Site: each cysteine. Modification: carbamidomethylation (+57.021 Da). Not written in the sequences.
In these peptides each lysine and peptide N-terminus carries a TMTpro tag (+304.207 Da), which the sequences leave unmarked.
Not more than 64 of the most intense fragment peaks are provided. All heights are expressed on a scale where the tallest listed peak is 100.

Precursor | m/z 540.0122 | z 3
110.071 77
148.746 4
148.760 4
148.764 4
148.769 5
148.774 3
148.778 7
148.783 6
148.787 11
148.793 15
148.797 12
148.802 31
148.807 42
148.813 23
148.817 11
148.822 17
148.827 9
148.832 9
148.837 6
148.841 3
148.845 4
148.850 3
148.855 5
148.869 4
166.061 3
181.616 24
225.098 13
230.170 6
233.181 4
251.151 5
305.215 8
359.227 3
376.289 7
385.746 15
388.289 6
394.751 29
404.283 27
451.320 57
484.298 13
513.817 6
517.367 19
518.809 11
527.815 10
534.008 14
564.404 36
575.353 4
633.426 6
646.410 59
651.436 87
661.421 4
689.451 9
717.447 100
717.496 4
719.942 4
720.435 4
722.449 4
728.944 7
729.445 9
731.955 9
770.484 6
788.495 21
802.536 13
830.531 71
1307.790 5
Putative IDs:
1. VLEALHSIK - 0.99
PTMs: only the fixed ones; Formula: C62[13C]14H130N14[15N]4O19; Theoretical neutral mass: 1617.0111 Da; Precursor error: +2.3 ppm; Neutral mass: 1617.015 Da
What each peak is:
110.071 77 imm H
148.746 4 n/a
148.760 4 n/a
148.764 4 n/a
148.769 5 n/a
148.774 3 n/a
148.778 7 n/a
148.783 6 n/a
148.787 11 n/a
148.793 15 n/a
148.797 12 n/a
148.802 31 n/a
148.807 42 n/a
148.813 23 n/a
148.817 11 n/a
148.822 17 n/a
148.827 9 n/a
148.832 9 n/a
148.837 6 n/a
148.841 3 n/a
148.845 4 n/a
148.850 3 n/a
148.855 5 n/a
148.869 4 n/a
166.061 3 n/a
181.616 24 n/a
225.098 13 internal HS
230.170 6 n/a
233.181 4 n/a
251.151 5 internal LH
305.215 8 tag ion
359.227 3 n/a
376.289 7 a(1)
385.746 15 y(4)-H2O 2+
388.289 6 n/a
394.751 29 y(4) 2+
404.283 27 b(1)
451.320 57 y(1)
484.298 13 b(6) 2+
513.817 6 n/a
517.367 19 b(2)
518.809 11 b(7)-H2O 2+
527.815 10 b(7) 2+
534.008 14 p-H2O 3+
564.404 36 y(2)
575.353 4 b(8)-H2O 2+
633.426 6 y(3)-H2O
646.410 59 b(3)
651.436 87 y(3)
661.421 4 n/a
689.451 9 a(4)
717.447 100 b(4)
717.496 4 n/a
719.942 4 n/a
720.435 4 n/a
722.449 4 n/a
728.944 7 n/a
729.445 9 n/a
731.955 9 n/a
770.484 6 y(4)-H2O
788.495 21 y(4)
802.536 13 a(5)
830.531 71 b(5)
1307.790 5 n/a

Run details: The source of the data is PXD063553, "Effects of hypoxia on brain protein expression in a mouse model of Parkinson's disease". Derived from Mus musculus. Experimental condition: strain: C57BL/6J; material: substantia nigra; extract: phosphopeptide enrichment (Fe-NTA); method: TMTpro multiplex, Orbitrap LC-MS/MS; mixed conditions: alpha-synuclein monomer or preformed fibril injection, normoxia (21% oxygen) or hypoxia (11% oxygen). Enzymatic digestion was performed using trypsin. Peptides were fragmented with HCD.